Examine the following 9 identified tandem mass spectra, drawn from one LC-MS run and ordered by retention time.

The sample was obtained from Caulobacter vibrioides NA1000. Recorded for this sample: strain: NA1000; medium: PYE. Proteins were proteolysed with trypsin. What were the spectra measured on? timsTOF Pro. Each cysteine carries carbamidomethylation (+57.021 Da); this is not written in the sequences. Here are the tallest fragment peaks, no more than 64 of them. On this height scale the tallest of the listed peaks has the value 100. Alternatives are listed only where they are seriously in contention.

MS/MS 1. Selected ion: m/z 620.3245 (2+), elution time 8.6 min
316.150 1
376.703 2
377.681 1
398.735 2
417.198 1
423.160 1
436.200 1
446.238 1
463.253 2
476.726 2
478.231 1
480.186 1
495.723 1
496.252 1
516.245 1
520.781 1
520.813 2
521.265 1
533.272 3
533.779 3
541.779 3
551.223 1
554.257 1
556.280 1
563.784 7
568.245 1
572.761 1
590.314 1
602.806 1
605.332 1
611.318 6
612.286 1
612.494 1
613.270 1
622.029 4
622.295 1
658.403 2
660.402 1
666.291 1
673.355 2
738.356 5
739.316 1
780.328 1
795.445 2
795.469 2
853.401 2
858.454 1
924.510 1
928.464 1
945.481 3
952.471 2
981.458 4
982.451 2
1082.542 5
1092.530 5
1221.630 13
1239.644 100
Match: LSDEHRNQLK
Estimated confidence: very likely
PTMs: none
Peak annotations:
  316.150 b3
  563.784 y9(2+)
  611.318 parent-H2O(2+)
  658.403 y5
  738.356 b6
  795.469 y6
  924.510 y7
  1239.644 parent

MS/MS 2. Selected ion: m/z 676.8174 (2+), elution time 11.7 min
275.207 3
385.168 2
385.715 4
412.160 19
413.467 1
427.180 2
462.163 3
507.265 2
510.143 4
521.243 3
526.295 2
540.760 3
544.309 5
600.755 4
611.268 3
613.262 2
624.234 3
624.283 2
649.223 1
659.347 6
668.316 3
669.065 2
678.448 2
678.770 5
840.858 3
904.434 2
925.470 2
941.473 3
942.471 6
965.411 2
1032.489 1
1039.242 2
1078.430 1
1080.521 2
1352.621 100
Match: [-17.0265]-QYHPDANPGDKK
Estimated confidence: very likely
PTMs: cyclisation to pyroglutamate on the N-terminus
Peak annotations:
  275.207 y2
  412.160 b3
  526.295 y5-H2O
  544.309 y5
  624.234 b5
  941.473 y9
  1078.430 b10
  1352.621 parent

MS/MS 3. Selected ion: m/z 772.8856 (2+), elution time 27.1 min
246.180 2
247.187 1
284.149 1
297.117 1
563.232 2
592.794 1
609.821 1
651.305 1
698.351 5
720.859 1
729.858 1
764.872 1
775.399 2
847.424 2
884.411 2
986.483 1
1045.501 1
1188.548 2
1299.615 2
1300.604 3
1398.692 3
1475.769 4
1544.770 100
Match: SRLPEDWTQADVK
Estimated confidence: very likely
PTMs: none
Peak annotations:
  246.180 y2
  592.794 b10(2+)
  698.351 b6
  720.859 y12-NH3(2+)
  847.424 y7
  884.411 b7
  1188.548 y10
  1299.615 b11
  1398.692 b12
  1544.770 parent

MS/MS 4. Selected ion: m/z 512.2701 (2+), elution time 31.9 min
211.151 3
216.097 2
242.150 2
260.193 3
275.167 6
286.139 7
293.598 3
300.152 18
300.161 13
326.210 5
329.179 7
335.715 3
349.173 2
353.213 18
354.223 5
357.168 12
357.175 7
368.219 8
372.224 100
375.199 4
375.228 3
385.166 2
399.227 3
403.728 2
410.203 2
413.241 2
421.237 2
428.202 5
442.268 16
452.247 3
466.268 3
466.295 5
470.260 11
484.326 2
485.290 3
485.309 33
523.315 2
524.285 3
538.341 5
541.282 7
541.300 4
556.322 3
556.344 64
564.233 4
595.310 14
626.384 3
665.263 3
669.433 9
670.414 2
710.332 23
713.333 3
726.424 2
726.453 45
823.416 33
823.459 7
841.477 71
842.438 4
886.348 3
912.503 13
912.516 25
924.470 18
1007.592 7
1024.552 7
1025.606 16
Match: VTLDGYDLK
Estimated confidence: very likely
PTMs: none
Peak annotations:
  260.193 y2
  375.228 y3
  595.310 y5
  710.332 y6
  823.416 y7
  924.470 y8

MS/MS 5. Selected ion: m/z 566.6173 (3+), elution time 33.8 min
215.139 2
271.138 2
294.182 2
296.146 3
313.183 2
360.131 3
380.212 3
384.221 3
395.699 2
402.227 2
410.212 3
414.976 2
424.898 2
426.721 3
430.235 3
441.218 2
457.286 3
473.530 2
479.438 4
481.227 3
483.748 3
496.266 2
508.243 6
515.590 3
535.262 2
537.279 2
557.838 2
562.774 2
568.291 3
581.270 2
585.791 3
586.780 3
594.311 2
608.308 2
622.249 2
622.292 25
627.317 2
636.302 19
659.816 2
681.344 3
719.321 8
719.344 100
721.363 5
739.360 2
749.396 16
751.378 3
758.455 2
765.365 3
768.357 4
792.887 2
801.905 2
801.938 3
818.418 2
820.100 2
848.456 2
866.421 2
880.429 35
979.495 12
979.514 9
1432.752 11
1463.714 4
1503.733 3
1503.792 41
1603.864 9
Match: LENAHAIMVPGGFGER
Estimated confidence: very likely
PTMs: none
Peak annotations:
  215.139 a2
  508.243 y4
  622.292 y6
  627.317 y12-NH3(2+)
  636.302 b6
  719.344 y7
  749.396 b7
  792.887 y15(2+)
  818.418 y8
  880.429 b8
  979.495 b9

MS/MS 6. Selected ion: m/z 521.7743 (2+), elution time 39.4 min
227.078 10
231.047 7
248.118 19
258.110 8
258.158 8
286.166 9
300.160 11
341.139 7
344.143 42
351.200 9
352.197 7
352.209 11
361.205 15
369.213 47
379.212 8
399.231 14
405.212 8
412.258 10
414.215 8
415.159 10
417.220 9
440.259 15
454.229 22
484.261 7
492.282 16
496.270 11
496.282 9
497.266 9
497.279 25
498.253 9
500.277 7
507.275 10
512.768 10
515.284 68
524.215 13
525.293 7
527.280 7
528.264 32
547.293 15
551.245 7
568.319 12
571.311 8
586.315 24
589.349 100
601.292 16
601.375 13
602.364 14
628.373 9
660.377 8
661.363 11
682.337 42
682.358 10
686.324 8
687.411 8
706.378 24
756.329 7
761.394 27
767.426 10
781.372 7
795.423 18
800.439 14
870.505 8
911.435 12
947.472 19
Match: LDLDAPGLTQ
Estimated confidence: very likely
PTMs: none
Peak annotations:
  248.118 y2
  344.143 internal-DLD
  361.205 y3
  369.213 internal-PGLT
  497.266 y5-H2O
  498.253 y5-NH3
  512.768 parent-H2O(2+)
  515.284 y5
  528.264 b5
  586.315 y6
  682.337 b7
  767.426 a8
  795.423 b8
  911.435 y9-H2O

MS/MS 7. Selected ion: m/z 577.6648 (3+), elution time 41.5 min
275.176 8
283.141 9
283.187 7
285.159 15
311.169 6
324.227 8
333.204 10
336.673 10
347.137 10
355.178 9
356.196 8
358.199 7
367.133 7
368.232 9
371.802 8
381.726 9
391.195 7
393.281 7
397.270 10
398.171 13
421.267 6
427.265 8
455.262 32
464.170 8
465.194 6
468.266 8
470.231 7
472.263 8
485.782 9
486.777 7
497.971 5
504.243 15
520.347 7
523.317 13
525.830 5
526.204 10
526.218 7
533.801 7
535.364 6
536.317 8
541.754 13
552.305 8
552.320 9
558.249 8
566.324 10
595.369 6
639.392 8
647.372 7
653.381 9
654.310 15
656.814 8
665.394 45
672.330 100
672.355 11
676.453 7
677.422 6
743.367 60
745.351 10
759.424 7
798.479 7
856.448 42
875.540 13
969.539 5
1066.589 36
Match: VVAGGAPLPLIAPANDQK
Estimated confidence: near certain
PTMs: none
Peak annotations:
  275.176 y2
  283.141 internal-PAN
  324.227 internal-LPL
  336.673 y6(2+)
  398.171 internal-PAND
  427.265 a6
  455.262 b6
  504.243 y4
  533.801 y10(2+)
  552.320 b7
  558.249 y5-NH3
  654.310 y6-H2O
  665.394 b8
  672.330 y6
  743.367 y7
  856.448 y8
  875.540 b10
  969.539 y9
  1066.589 y10

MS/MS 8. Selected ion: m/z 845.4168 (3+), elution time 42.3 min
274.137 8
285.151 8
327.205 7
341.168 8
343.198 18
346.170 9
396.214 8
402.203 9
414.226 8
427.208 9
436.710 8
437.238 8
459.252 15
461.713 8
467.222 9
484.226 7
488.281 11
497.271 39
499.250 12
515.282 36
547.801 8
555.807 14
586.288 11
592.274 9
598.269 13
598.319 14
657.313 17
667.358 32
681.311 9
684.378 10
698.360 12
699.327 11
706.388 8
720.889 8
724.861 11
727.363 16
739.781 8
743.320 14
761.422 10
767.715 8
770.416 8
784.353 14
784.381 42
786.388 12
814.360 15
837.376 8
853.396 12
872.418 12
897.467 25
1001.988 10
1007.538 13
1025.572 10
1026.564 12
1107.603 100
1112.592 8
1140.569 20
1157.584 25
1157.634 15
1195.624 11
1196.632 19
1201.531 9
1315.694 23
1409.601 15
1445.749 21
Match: DTPSGDAVATATNPEPILGFSSTSAK
Estimated confidence: very likely
PTMs: none
Peak annotations:
  343.198 internal-AVAT
  437.238 internal-PEPI
  667.358 y13(2+)
  727.363 y7
  743.320 b8
  784.381 y8
  814.360 b9
  897.467 y9
  1107.603 y11
  1201.531 b13
  1315.694 y13-H2O

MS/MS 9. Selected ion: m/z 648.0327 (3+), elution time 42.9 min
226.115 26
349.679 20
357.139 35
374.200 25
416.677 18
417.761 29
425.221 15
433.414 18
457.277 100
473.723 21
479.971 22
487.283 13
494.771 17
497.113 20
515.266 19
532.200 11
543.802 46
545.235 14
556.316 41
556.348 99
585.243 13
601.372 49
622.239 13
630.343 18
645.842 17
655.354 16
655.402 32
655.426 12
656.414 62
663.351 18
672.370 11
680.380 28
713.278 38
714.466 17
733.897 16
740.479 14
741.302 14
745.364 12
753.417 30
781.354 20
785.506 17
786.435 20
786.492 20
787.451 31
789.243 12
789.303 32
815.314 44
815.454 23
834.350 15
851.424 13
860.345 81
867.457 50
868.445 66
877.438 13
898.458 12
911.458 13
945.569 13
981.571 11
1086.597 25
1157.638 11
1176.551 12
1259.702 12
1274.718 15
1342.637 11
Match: KVPYLLAADNAMVVPVNK
Estimated confidence: very likely
PTMs: none
Peak annotations:
  457.277 y4
  556.348 y5
  601.372 b5
  655.402 y6
  714.466 b6
  785.506 b7